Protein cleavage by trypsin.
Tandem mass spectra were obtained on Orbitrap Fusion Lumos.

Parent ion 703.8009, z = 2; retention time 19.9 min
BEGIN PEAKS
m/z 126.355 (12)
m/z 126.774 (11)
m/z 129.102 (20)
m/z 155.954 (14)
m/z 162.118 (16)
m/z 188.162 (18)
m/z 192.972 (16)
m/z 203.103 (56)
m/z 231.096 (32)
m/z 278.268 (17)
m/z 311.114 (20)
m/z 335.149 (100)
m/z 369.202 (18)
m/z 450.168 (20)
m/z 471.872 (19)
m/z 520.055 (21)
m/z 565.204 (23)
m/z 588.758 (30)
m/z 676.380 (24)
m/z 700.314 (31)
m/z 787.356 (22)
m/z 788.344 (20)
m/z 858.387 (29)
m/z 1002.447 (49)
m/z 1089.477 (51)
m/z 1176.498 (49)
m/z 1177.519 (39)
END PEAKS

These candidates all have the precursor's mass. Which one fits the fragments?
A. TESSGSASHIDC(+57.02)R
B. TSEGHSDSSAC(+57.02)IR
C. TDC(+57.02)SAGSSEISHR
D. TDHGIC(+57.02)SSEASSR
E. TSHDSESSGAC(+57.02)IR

A = TESSGSASHIDC(+57.02)R.

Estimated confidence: 99%
Fragment matches: 335.149 [y2], 203.103 [a2], 1089.477 [y10], 1176.498 [y11], 1002.447 [y9], 231.096 [b2], 700.314 [y5], 588.758 [y11++], 858.387 [y7], 787.356 [y6], 450.168 [y3]